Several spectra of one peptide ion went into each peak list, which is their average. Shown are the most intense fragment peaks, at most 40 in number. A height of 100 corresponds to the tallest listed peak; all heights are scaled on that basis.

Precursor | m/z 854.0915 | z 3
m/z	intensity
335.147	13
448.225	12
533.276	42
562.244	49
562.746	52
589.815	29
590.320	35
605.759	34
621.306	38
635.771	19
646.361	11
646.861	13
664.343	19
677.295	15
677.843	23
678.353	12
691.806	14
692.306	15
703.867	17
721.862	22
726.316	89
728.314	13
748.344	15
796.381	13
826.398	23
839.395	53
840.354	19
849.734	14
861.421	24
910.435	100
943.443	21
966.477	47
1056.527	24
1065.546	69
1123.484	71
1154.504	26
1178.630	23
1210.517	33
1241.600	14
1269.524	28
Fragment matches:
335.147 y2
448.225 y3
533.276 b10(2+)
589.815 b11(2+)
590.320 b11(2+) M+1
646.361 b12(2+)
646.861 b12(2+) M+1
691.806 y11(2+)
692.306 y11(2+) M+1
703.867 b13(2+)
726.316 y5
748.344 y12(2+)
796.381 b7
839.395 y6
861.421 b16(2+)
910.435 y7
966.477 b9
1065.546 b10
1154.504 y9
1178.630 b11
1269.524 y10
Leading candidate: SLLEHTDVAVLLDN(deam)EAIYDIC(cam)R
Confidence in the match: 99%
Modifications: deamidation on N14 and carbamidomethylation on C21 | Chemical formula: C111H178N28O39S | Calculated monoisotopic mass: 2559.2527 Da | Share of listed intensity explained: 57%

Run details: Organism of origin: Zea mays. The data were collected using CID fragmentation.